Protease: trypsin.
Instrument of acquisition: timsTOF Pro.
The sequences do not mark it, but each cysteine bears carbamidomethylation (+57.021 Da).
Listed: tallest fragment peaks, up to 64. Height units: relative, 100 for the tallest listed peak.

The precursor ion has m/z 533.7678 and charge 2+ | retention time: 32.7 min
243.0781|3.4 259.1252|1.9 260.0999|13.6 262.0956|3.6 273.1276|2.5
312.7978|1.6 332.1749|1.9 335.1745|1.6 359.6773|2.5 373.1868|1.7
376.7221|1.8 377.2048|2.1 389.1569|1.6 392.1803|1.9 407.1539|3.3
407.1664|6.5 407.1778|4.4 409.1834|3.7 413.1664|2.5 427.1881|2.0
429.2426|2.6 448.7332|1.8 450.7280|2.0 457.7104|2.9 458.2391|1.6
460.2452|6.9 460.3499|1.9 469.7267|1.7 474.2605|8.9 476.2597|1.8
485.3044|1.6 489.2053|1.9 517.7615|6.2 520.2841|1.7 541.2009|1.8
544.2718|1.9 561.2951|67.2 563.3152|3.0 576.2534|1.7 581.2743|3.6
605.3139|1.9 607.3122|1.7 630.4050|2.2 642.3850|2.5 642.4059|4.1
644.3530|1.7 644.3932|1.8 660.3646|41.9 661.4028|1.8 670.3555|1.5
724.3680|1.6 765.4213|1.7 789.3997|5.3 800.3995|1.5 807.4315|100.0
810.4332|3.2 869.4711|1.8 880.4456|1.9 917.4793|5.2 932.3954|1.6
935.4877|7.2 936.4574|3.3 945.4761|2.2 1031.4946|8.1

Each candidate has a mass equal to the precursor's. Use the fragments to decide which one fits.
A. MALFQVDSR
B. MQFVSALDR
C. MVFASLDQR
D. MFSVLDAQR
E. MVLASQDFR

B
b and y ions that find a matching peak: 1 for A, 5 for B, 1 for C, 1 for D and 1 for E.

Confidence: high
Interpreted peaks:
| m/z | ion |
|---|---|
| 243.0781 | b2-NH3 |
| 389.1569 | b3-H2O |
| 474.2605 | y4 |
| 544.2718 | y5-NH3 |
| 561.2951 | y5 |
| 660.3646 | y6 |
| 807.4315 | y7 |
| 917.4793 | y8-H2O |
| 935.4877 | y8 |